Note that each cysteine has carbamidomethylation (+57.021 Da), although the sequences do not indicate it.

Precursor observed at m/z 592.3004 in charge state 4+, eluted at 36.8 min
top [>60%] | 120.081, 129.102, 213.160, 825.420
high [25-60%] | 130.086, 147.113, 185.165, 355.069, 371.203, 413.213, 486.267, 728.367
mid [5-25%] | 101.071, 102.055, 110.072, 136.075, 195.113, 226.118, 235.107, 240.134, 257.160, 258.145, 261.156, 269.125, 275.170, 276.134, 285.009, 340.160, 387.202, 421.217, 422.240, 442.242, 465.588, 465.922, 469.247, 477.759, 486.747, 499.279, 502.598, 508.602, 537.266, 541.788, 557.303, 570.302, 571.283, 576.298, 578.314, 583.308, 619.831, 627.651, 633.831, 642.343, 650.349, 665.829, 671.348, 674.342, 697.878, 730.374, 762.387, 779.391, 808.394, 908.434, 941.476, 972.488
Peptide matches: {"RVDAENRLQTM(ox)KEELDFQK": 0.99}
Modified residues: oxidation on M11
Calculated monoisotopic mass: 2365.1696 Da
Protein: Prelamin-A/C (LMNA, P02545)
Species: Homo sapiens
Measured neutral mass: 2365.172 Da
Order taken from the database: R1-D3, N6-R7, T10-M11
Fragment matches: y1 at 147.113, y2 at 275.170, y3 at 422.240, y4 at 537.266, y5 at 650.349, y6 at 779.391, y7 at 908.434, b3 at 371.203, b4 at 442.242, b5 at 571.283, b7^2+ at 421.217, b8^2+ at 477.759, b9^2+ at 541.788, b11^2+ at 665.829, y1-18 at 129.102, y1-17 at 130.086, y2-18 at 257.160, y2-17 at 258.145, b2-17^2+ at 120.081, b8-17^2+ at 469.247, b10-18^2+ at 583.308, p-64^4+ at 576.298, Imm-Q at 101.071, Imm-E at 102.055

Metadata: The material is from Homo sapiens. Recorded for this sample: material: primary fibroblasts; treatment: untreated control; extract: nuclear protein fraction; method: LC-MS/MS Q Exactive, data-dependent, label-free. Proteolytic enzyme: trypsin. MS/MS fragmentation: HCD.